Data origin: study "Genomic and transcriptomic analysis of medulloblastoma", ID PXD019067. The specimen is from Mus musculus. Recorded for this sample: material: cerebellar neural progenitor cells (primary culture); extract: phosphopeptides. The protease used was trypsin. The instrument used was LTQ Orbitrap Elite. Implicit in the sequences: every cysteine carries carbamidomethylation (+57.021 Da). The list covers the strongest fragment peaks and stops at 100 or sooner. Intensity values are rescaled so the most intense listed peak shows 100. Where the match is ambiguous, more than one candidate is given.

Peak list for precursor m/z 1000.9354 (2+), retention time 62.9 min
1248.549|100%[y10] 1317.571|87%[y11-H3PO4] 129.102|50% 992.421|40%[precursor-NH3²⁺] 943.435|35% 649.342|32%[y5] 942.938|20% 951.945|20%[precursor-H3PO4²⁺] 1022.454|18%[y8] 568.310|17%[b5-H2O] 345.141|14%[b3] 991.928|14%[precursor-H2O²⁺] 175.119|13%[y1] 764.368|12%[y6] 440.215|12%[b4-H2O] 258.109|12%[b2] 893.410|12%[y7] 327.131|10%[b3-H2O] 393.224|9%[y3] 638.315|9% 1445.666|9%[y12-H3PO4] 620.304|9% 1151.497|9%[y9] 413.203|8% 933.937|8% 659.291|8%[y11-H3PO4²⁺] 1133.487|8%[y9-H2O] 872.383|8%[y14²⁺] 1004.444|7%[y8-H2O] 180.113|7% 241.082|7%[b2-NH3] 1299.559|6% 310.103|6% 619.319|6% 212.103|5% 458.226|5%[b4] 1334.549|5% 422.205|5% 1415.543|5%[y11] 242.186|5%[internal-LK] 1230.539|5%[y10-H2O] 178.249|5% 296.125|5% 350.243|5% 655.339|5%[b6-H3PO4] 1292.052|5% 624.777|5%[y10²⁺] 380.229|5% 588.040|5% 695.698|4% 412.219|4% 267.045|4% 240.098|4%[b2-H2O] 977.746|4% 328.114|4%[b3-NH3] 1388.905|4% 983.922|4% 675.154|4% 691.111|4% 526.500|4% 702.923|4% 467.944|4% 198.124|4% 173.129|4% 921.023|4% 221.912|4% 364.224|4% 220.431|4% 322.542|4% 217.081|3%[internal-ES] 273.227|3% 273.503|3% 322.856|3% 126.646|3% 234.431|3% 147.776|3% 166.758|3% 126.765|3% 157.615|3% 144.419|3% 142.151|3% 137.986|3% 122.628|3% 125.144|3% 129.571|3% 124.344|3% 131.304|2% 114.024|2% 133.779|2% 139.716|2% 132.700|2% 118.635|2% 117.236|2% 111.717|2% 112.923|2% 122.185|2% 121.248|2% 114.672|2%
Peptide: QESLKS(+79.97)PEEEDQQAFR [almost certain]
Modified residues: phosphorylation on S6 | Calculated monoisotopic mass: 1999.8524 Da | Precursor mass error: +1.9 ppm | Matched intensity: 59% | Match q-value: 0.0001 | Organism: Mus musculus | Precursor neutral mass: 1999.856 Da | Residues whose order the peaks leave open: Q1-E2, A14-F15